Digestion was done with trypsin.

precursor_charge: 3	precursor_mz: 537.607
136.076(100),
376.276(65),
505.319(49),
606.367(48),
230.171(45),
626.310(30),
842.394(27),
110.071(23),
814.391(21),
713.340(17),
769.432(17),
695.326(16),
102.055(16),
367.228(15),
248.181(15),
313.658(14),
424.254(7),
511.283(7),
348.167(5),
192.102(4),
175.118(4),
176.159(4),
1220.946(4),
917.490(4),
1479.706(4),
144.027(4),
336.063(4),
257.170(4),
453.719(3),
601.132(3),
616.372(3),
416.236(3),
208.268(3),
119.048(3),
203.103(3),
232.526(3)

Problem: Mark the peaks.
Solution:
- 102.055: imm E
- 110.071: imm H
- 136.076: imm Y
- 230.171: intact tag
- 313.658: b4(2+)
- 348.167: b5-H2O(2+)
- 367.228: b1
- 376.276: y1
- 424.254: b2
- 505.319: y2
- 511.283: b3
- 606.367: y3
- 626.310: b4
- 695.326: b5-H2O
- 713.340: b5
- 769.432: y4
- 814.391: a6
- 842.394: b6

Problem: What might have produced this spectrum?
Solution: [+229.1629]-HGSDSEYTEK[+229.1629]
Posterior probability: 99%